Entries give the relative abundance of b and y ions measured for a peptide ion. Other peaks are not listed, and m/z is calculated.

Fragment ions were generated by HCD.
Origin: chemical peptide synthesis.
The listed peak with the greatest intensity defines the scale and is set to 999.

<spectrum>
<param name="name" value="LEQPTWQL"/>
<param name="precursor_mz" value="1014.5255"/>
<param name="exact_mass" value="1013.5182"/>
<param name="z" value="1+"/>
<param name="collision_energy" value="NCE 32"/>
<Mz>243.134 260.160 371.193 446.240 547.287 569.293 644.340 755.372 772.399 883.431</Mz>
<h>293 183 429 253 40 69 999 170 101 56</h>
<annotation>"b2" "y2" "b3" "y3" "y4" "b5" "y5" "b6" "y6" "b7"</annotation>
</spectrum>

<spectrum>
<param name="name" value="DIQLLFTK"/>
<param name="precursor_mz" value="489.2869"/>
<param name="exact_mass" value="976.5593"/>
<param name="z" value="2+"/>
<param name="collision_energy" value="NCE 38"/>
<Mz>147.113 229.118 248.160 470.261 508.313 583.345 730.413</Mz>
<h>830 70 999 745 243 54 57</h>
<annotation>"y1" "b2" "y2" "b4" "y4" "b5" "b6"</annotation>
</spectrum>

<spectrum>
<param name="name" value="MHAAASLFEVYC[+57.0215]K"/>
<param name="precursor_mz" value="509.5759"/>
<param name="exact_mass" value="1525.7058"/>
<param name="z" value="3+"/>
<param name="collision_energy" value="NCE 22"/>
<Mz>147.113 285.141 307.143 341.671 415.205 423.197 470.207 479.726 482.218 569.275 682.334 698.318 829.403 845.386 958.445</Mz>
<h>60 72 212 53 135 462 709 186 210 976 841 999 265 480 291</h>
<annotation>"y1" "y4^2" "y2" "b7^2" "b8^2" "y6^2" "y3" "b9^2" "b5" "y4" "b7" "y5" "b8" "y6" "b9"</annotation>
</spectrum>

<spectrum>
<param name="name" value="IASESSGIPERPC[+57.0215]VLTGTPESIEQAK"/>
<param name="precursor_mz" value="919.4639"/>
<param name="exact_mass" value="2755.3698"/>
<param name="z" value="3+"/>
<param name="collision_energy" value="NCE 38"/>
<Mz>147.113 185.128 218.150 272.160 346.208 401.203 451.235 475.251 588.335 632.289 675.367 804.410 901.463 1002.510 1006.510 1059.532 1091.562 1160.579 1178.594</Mz>
<h>324 999 528 319 408 78 107 618 185 106 332 100 579 75 487 111 100 141 80</h>
<annotation>"y1" "b2" "y2" "b3" "y3" "b4" "y8^2" "y4" "y5" "b7" "y6" "y7" "y8" "y9" "y18^2" "y10" "y20^2" "y11" "y22^2"</annotation>
</spectrum>

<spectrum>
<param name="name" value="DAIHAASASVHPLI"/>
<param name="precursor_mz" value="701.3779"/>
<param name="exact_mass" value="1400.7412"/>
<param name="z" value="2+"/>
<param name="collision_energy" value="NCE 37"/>
<Mz>132.102 187.071 245.186 300.155 342.239 437.214 479.298 508.251 530.762 551.804 579.289 635.831 665.398 666.321 736.435 737.358 823.467 824.390 894.504 923.458 965.541 1060.517 1102.600</Mz>
<h>38 141 468 58 999 874 258 801 291 189 631 44 29 241 40 241 92 400 201 142 249 130 102</h>
<annotation>"y1" "b2" "y2" "b3" "y3" "b4" "y4" "b5" "b11^2" "y11^2" "b6" "b13^2" "y6" "b7" "y7" "b8" "y8" "b9" "y9" "b10" "y10" "b11" "y11"</annotation>
</spectrum>

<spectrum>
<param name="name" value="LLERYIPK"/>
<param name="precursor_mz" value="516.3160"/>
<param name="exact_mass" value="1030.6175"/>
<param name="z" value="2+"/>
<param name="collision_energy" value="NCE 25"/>
<Mz>147.113 227.175 244.166 256.663 338.195 338.711 356.218 357.250 394.737 403.232 443.263 459.774 512.319 520.313 675.382 788.466 805.457 918.541</Mz>
<h>42 46 829 3 10 8 10 13 47 7 51 36 19 6 84 999 94 28</h>
<annotation>"y1" "b2" "y2" "b4^2" "b5^2" "y5^2" "b3" "y3" "b6^2" "y6^2" "b7^2" "y7^2" "b4" "y4" "b5" "b6" "y6" "y7"</annotation>
</spectrum>

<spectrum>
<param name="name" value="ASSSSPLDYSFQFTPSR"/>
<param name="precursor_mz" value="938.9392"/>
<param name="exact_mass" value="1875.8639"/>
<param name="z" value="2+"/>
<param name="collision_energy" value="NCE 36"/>
<Mz>159.076 175.119 246.108 262.151 333.140 359.204 420.173 460.251 607.320 729.357 735.378 745.336 882.447 969.479 1132.542 1247.569 1360.653 1457.706 1544.738 1631.770</Mz>
<h>319 309 108 54 21 999 20 470 381 48 361 17 366 856 933 693 272 867 113 39</h>
<annotation>"b2" "y1" "b3" "y2" "b4" "y3" "b5" "y4" "y5" "y12^2" "y6" "b8" "y7" "y8" "y9" "y10" "y11" "y12" "y13" "y14"</annotation>
</spectrum>

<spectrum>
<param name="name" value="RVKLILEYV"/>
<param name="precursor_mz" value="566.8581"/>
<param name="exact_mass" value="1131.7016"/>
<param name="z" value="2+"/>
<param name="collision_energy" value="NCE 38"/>
<Mz>118.086 281.150 497.356 610.440 723.524 852.567</Mz>
<h>255 591 268 499 272 999</h>
<annotation>"y1" "y2" "b4" "b5" "b6" "b7"</annotation>
</spectrum>

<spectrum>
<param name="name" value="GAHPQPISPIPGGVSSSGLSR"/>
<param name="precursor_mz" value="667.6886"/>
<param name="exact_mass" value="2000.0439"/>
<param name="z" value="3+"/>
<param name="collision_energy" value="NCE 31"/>
<Mz>175.119 262.151 266.125 294.648 351.190 363.178 375.235 394.706 432.257 443.233 491.236 499.775 502.262 519.289 548.301 588.289 605.322 606.321 607.330 693.353 701.373 788.405 792.421 849.442 885.458 906.464 998.542 1003.517 1209.637</Mz>
<h>23 11 27 6 6 7 5 48 34 104 89 8 999 48 7 11 9 92 27 328 50 178 38 105 16 217 474 442 11</h>
<annotation>"y1" "y2" "b3" "b6^2" "b7^2" "b4" "y3" "b8^2" "y4" "b9^2" "b5" "b10^2" "y11^2" "y5" "b11^2" "b6" "b13^2" "y6" "y13^2" "y7" "b7" "b8" "y8" "y9" "b9" "y10" "b10" "y11" "b13"</annotation>
</spectrum>